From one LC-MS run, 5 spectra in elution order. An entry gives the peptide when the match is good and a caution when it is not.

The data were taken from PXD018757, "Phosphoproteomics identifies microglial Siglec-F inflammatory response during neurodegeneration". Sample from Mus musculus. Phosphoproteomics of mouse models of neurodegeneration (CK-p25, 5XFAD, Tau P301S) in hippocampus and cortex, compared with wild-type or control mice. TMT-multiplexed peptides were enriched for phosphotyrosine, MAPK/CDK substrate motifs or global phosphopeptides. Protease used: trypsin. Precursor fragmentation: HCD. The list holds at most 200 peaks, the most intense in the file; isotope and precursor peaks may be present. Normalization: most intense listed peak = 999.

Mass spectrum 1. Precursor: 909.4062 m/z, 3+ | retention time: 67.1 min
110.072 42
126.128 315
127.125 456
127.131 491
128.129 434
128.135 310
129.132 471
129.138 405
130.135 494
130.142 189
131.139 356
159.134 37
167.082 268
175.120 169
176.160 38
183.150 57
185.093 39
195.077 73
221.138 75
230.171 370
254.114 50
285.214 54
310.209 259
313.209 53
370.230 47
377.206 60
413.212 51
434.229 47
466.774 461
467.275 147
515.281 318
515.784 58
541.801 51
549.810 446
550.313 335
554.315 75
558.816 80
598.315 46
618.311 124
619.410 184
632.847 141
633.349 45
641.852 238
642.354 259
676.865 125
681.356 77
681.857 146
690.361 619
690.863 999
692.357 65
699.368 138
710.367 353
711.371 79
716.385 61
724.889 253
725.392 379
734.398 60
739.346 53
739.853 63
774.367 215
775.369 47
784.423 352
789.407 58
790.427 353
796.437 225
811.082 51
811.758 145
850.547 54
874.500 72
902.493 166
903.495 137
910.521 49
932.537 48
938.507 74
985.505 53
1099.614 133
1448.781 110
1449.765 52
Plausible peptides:
1. (+229.16)-M(+15.99)GPSSS(+79.97)PIPS(+79.97)PSPS(+79.97)PTDSK(+229.16)R: long shot, 30%
2. (+229.16)-M(+15.99)GPSSS(+79.97)PIPS(+79.97)PS(+79.97)PSPTDSK(+229.16)R: long shot, 20%
3. (+229.16)-M(+15.99)GPSS(+79.97)SPIPS(+79.97)PSPS(+79.97)PTDSK(+229.16)R: long shot, 10%
4. (+229.16)-M(+15.99)GPSS(+79.97)SPIPS(+79.97)PS(+79.97)PSPTDSK(+229.16)R: long shot, 5%
The peaks do not settle the modification site.
Observed mass: 2725.197 Da
Explained peaks for the first candidate:
y1	175.120
y3	619.410
y3^2+	310.209
y6	932.537
y6^2+	466.774
b1	377.206
b2	434.229
b4	618.311
y8-98^2+	549.810
y10-98^2+	641.852
b2-64	370.230
b4-64	554.315
b6-98	774.367
tag ion	230.171
reporter ion	126.128
reporter ion	127.125
reporter ion	127.131
reporter ion	128.129
reporter ion	128.135
reporter ion	129.132
reporter ion	129.138
reporter ion	130.135
reporter ion	130.142
reporter ion	131.139
y6^2+ isotope	467.275
y8-98^2+ isotope	550.313
y10-98^2+ isotope	642.354
b6-98 isotope	775.369

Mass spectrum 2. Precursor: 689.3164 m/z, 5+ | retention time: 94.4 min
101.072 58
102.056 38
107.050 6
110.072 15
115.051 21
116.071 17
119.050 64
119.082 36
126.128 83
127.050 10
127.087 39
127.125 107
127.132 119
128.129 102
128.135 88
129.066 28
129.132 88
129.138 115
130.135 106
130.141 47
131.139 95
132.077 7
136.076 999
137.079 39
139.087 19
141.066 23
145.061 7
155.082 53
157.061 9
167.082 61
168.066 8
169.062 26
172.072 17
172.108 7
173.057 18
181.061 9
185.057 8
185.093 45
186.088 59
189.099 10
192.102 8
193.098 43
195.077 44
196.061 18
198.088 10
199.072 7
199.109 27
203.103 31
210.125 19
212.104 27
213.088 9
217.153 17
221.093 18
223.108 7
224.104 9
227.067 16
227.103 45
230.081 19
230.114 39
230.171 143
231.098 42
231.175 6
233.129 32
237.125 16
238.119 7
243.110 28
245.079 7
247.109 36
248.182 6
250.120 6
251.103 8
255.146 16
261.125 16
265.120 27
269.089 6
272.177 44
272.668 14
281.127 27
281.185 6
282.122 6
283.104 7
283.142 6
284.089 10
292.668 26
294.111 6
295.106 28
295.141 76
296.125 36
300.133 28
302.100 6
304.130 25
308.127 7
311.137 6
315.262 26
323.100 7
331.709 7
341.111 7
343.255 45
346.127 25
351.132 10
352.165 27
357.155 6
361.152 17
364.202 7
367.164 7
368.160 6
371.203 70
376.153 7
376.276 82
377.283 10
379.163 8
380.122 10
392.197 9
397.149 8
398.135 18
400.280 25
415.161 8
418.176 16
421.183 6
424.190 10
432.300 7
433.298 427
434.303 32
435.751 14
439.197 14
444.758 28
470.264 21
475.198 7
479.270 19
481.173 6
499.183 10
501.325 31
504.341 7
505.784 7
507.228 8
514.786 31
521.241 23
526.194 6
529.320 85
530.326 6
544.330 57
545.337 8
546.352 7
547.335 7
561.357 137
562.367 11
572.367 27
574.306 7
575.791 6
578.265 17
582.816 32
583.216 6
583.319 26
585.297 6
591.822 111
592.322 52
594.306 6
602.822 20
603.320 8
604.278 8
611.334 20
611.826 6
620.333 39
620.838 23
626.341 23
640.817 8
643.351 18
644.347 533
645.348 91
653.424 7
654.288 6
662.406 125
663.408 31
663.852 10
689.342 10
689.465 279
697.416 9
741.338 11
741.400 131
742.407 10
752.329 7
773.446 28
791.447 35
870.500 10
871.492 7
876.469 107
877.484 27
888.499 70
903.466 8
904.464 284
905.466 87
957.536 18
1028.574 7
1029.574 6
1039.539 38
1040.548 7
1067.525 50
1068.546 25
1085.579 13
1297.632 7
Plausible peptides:
1. (+229.16)-LGEDPYYTEN(+0.98)GGGQGYSSGPGAS(+79.97)PETQGK(+229.16): likely, 65%
2. (+229.16)-LGEDPYYTENGGGQGYSSGPGAS(+79.97)PETQGK(+229.16) selected as M+1: long shot, 20%
The 1 Da shift has two readings: isotope or deamidation.
Protein's organism: Mus musculus
Observed mass: 3441.546 Da
Explained peaks for the first candidate:
y1	376.276
y2	433.298
y2^2+	217.153
y3	561.357
y3^2+	281.185
y4	662.406
y4^2+	331.709
y5	791.447
y6	888.499
y6^2+	444.758
b1	343.255
b2	400.280
b3	529.320
b4	644.347
b5	741.400
b6	904.464
b7	1067.525
y3-17	544.330
y3-17^2+	272.668
y6-18^2+	435.751
y7-98^2+	479.270
y8-98^2+	514.786
y9-98	1085.579
y10-98^2+	591.822
y11-98^2+	620.333
y12-98^2+	663.852
b4-18	626.341
a1	315.262
a3	501.325
a6	876.469
a7	1039.539
int GG	115.051
int SG-18	127.050
int GP-28	127.087
int GA	129.066
int SG	145.061
int GP	155.082
int GGG	172.072
int N(+0.98)G	173.057
int DP-28	185.093
int GQ	186.088
int GY-28	193.098
int PE-28	199.109
int TE-28	203.103
int GPG	212.104
int DP	213.088
int GY	221.093
int YS-28	223.108
int ED-18	227.067
int PE	227.103
int TQ	230.114
int TE	231.098
int PY-28	233.129
int YT-28	237.125
int GGQ	243.110
int ED	245.079
int YT-18	247.109
int YS	251.103
int PY	261.125
int YT	265.120
int GPGA	283.142
int GED-18	284.089
int GGGQ	300.133
int GED	302.100
int GYS	308.127
int TEN(+0.98)	346.127
int DPY	376.153
int PYY	424.190
imm Q	101.072
imm E	102.056
imm Y	136.076
tag ion	230.171
reporter ion	126.128
reporter ion	127.125
reporter ion	127.132
reporter ion	128.129
reporter ion	128.135
reporter ion	129.132
reporter ion	129.138
reporter ion	130.135
reporter ion	130.141
reporter ion	131.139
imm Y isotope	137.079
tag ion isotope	231.175
y1 isotope	377.283
y2 isotope	434.303
b3 isotope	530.326
y3-17 isotope	545.337
y10-98^2+ isotope	592.322
y11-98^2+ isotope	620.838
b4 isotope	645.348
y4 isotope	663.408
b5 isotope	742.407
b6 isotope	905.466
a7 isotope	1040.548

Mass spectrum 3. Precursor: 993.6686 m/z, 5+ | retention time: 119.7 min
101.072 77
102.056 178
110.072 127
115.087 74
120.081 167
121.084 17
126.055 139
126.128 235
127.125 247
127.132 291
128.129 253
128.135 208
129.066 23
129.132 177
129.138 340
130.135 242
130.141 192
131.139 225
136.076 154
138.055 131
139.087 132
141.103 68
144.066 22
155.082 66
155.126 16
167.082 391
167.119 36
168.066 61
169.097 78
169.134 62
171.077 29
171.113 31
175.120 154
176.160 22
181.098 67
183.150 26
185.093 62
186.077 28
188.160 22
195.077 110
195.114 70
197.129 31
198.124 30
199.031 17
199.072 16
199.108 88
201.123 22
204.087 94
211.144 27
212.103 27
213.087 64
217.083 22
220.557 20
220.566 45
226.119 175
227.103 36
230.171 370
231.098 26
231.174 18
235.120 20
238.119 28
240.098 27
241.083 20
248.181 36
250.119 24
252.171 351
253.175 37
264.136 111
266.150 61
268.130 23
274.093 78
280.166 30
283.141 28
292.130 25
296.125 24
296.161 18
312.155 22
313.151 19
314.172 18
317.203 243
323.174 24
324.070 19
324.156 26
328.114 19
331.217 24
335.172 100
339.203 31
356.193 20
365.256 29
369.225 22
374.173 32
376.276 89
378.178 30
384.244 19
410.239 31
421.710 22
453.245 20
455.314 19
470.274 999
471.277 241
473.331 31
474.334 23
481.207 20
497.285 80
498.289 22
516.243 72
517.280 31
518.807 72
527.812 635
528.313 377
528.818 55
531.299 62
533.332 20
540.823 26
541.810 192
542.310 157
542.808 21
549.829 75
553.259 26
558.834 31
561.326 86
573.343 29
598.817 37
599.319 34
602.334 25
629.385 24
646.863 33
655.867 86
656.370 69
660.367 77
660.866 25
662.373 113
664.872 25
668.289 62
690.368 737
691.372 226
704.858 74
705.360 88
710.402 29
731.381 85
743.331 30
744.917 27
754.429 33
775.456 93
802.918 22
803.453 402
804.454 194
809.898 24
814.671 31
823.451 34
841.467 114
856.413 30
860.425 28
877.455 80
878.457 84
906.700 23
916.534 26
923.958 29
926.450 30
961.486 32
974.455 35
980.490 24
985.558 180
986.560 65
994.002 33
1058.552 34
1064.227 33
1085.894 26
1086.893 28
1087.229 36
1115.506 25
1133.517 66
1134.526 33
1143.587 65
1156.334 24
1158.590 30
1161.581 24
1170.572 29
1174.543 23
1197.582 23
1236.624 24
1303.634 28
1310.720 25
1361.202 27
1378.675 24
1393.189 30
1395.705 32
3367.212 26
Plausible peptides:
1. (+229.16)-SPFEIIS(+79.97)PPASPPEM(+15.99)TGQRVPS(+79.97)APGQES(+79.97)PVPDTK(+229.16)ST(+79.97)PPTR: long shot, 20%
2. (+229.16)-SPFEIIS(+79.97)PPAS(+79.97)PPEM(+15.99)TGQRVPSAPGQES(+79.97)PVPDT(+79.97)K(+229.16)STPPTR: long shot, 20%
3. (+229.16)-SPFEIIS(+79.97)PPAS(+79.97)PPEM(+15.99)TGQRVPS(+79.97)APGQESPVPDT(+79.97)K(+229.16)STPPTR: long shot, 5%
The peaks do not settle the modification site.
Observed mass: 4963.307 Da
Explained peaks for the first candidate:
y1	175.120
y4	470.274
y8^2+	598.817
y10^2+	704.858
y12^2+	802.918
b1	317.203
b3	561.326
b4	690.368
b5	803.453
b6	916.534
y3-17	356.193
y4-17	453.245
y8-98^2+	549.829
y10-98	1310.720
y10-98^2+	655.867
b7-98	985.558
a3	533.332
a4	662.373
a5	775.456
int APG	226.119
int PPA	266.150
int PGQ	283.141
int PPT	296.161
int VPD	312.155
int PPE	324.156
int PFE	374.173
imm Q	101.072
imm E	102.056
imm F	120.081
tag ion	230.171
reporter ion	126.128
reporter ion	127.125
reporter ion	127.132
reporter ion	128.129
reporter ion	128.135
reporter ion	129.132
reporter ion	129.138
reporter ion	130.135
reporter ion	130.141
reporter ion	131.139
imm F isotope	121.084
tag ion isotope	231.174
y4 isotope	471.277
y8^2+ isotope	599.319
y10-98^2+ isotope	656.370
b4 isotope	691.372
y10^2+ isotope	705.360
b5 isotope	804.454
b7-98 isotope	986.560

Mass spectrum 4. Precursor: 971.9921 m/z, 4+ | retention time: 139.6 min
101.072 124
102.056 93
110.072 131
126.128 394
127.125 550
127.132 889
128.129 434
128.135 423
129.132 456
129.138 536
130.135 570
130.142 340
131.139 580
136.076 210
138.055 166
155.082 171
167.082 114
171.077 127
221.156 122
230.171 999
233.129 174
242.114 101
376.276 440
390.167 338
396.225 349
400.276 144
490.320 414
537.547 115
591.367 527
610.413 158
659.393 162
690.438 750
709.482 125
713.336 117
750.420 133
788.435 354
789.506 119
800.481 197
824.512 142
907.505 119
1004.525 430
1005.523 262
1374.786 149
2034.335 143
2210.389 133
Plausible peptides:
1. (+229.16)-LQSTEFS(+79.97)PSGSEAGSPGLQIYPYEM(+15.99)LVVTNK(+229.16) selected as M+1: likely, 70%
2. (+229.16)-LQSTEFSPSGSEAGS(+79.97)PGLQIYPYEM(+15.99)LVVTNK(+229.16) selected as M+1: long shot, 10%
The peaks do not settle the modification site.
Observed mass: 3883.939 Da (M+1 peak)
Explained peaks for the first candidate:
y1	376.276
y2	490.320
y3	591.367
y4	690.438
y5	789.506
b4	659.393
b5	788.435
y10-64	1374.786
b7-98	1004.525
int PG	155.082
int PSG	242.114
int PYE	390.167
int PGLQ	396.225
imm Q	101.072
imm E	102.056
imm Y	136.076
tag ion	230.171
reporter ion	126.128
reporter ion	127.125
reporter ion	127.132
reporter ion	128.129
reporter ion	128.135
reporter ion	129.132
reporter ion	129.138
reporter ion	130.135
reporter ion	130.142
reporter ion	131.139
b7-98 isotope	1005.523

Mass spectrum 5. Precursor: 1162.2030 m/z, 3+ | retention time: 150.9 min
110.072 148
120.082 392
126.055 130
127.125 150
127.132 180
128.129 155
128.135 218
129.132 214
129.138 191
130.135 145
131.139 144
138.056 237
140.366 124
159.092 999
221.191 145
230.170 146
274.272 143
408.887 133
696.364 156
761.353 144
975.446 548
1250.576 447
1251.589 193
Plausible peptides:
1. (+229.16)-SDAEEVDFAGWLC(+57.02)STIGLNQPST(+79.97)PTHAASI selected as M+1: long shot, 35%
2. (+229.16)-SDAEEVDFAGWLC(+57.02)STIGLNQPS(+79.97)TPTHAASI selected as M+1: long shot, 10%
The peaks do not settle the modification site.
Observed mass: 3483.587 Da (M+1 peak)
Explained peaks for the first candidate:
y7	696.364
b5	761.353
b7	975.446
b10	1250.576
imm H	110.072
imm F	120.082
imm W	159.092
tag ion	230.170
reporter ion	127.125
reporter ion	127.132
reporter ion	128.129
reporter ion	128.135
reporter ion	129.132
reporter ion	129.138
reporter ion	130.135
reporter ion	131.139
b10 isotope	1251.589